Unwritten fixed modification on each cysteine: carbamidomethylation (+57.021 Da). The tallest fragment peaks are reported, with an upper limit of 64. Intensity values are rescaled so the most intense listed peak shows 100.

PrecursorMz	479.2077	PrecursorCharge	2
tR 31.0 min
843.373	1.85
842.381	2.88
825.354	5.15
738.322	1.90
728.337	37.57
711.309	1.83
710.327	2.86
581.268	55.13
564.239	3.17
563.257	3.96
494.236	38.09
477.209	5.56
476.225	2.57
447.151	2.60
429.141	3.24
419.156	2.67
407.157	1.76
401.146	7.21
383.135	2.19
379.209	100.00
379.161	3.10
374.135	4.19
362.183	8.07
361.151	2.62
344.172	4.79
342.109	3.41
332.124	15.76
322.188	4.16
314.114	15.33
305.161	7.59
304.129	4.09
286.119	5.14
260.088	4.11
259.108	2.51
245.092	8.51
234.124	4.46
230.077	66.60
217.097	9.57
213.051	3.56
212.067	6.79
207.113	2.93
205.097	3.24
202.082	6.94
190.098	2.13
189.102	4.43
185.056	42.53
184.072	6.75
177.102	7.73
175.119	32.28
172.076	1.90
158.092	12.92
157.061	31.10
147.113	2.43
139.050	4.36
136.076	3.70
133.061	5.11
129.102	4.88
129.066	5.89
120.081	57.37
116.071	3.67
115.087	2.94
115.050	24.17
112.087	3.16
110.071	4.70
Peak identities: y1+ (175.119) | y2+ (322.188) | y3+ (379.209) | y4+ (494.236) | y5+ (581.268) | y6+ (728.337) | y7+ (842.381) | b2+ (230.077) | y1-NH3+ (158.092) | y2-NH3+ (305.161) | y3-NH3+ (362.183) | y4-H2O+ (476.225) | y4-NH3+ (477.209) | y5-H2O+ (563.257) | y5-NH3+ (564.239) | y6-H2O+ (710.327) | y6-NH3+ (711.309) | y7-NH3+ (825.354) | b2-H2O+ (212.067) | b2-NH3+ (213.051) | b4-NH3+ (447.151) | a2+ (202.082) | internal GF-CO (177.102) | internal GF (205.097) | internal SDG (260.088) | internal FSDG (407.157) | Imm-R-NH3 (112.087) | Imm-F (120.081)
Rank 1: N[Deamidated]NFSDGFR
Match confidence: 0.75
Other candidates: NN[Deamidated]FSDGFR [0.20]
Too few site-determining ions to place the modification firmly.
Taxon: Homo sapiens; Precursor neutral mass: 956.401 Da

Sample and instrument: Organism of origin: Homo sapiens. Recorded for this sample: clinical group: histologically normal; time: adult; material: platelets; extract: basic reversed-phase peptide fractionation; method: basic reversed-phase fractionation, LTQ Orbitrap Velos; fraction: 24. Protease: trypsin. Precursors were fragmented using HCD.